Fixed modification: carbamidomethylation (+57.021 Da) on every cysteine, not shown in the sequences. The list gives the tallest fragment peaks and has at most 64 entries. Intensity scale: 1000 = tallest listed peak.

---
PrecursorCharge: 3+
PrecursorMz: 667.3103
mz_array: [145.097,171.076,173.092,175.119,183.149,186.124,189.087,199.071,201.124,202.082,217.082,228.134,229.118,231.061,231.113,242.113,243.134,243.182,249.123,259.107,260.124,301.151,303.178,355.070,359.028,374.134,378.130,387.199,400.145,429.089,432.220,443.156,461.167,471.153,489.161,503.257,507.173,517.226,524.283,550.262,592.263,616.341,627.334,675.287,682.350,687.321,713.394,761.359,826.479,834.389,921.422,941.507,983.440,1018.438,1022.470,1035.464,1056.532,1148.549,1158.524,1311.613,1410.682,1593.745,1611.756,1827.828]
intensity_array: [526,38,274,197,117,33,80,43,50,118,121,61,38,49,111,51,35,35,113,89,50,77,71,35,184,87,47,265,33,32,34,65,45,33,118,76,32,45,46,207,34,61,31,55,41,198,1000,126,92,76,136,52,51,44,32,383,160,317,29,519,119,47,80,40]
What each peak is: [(175.119, "y1"), (387.199, "y3"), (550.262, "y4"), (687.321, "y5"), (834.389, "y6"), (921.422, "y7"), (1035.464, "y8"), (1148.549, "y9"), (1311.613, "y10"), (1410.682, "y11"), (1611.756, "y13"), (1827.828, "y15"), (173.092, "b2"), (260.124, "b3"), (1018.438, "y8-NH3"), (1593.745, "y13-H2O"), (242.113, "b3-H2O"), (145.097, "a2"), (189.087, "internal SE-CO"), (199.071, "internal SE-H2O"), (202.082, "internal SN"), (217.082, "internal SE"), (228.134, "internal LN"), (301.151, "internal SNV")]
Candidate peptides:
  TASESNVYLNSFHYPDR	firm
Modified residues: none
Formula: C88H126N24O30
Calculated mass: 1998.9072 Da
Bonds covered: 13 of 16
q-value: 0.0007
Precursor neutral mass: 1998.909 Da
Order not shown by the fragments: T1-A2, S5-N6, P15-D16

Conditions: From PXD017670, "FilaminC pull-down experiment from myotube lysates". The study's record names Homo sapiens and Mus musculus. Proteolytic enzyme: trypsin. MS/MS acquired on Q Exactive. The software merged each recognised isotope cluster into one peak at charge 1.